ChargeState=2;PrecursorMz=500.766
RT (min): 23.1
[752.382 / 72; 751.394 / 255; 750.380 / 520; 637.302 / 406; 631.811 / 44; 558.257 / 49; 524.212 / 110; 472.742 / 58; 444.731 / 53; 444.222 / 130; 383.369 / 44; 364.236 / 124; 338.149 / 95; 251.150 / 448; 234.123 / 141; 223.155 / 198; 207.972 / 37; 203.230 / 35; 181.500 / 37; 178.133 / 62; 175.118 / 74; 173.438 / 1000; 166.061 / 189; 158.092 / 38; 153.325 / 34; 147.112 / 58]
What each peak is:
m/z 175.12: y1
m/z 338.15: y2
m/z 524.21: y4
m/z 637.30: y5
m/z 750.38: y6
m/z 444.22: y7^2
m/z 251.15: b2
m/z 364.24: b3
m/z 158.09: y1-17
m/z 223.16: a2
First choice: IHILGEM[Dioxidation]R
Estimated probability: 90%
Modifications: dioxidation on M7
Formula: C42H73N13O13S
Backbone bonds with an ion: 6 of 7
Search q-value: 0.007
Protein match: Polyribonucleotide nucleotidyltransferase (pnp, Q18BI4)
Position in protein: 533-540
Taxon: Clostridioides difficile
Observed mass: 999.517 Da
Order not shown by the fragments: G5-E6

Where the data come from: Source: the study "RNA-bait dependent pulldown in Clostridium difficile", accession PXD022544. This sample is of Clostridioides difficile 630 origin. Recorded for this sample: strain: 630; material: cell lysate; extract: RNA-bait pull-down eluate (streptavidin beads). The protease here was trypsin. Precursors were fragmented using HCD; instrument: Orbitrap Fusion.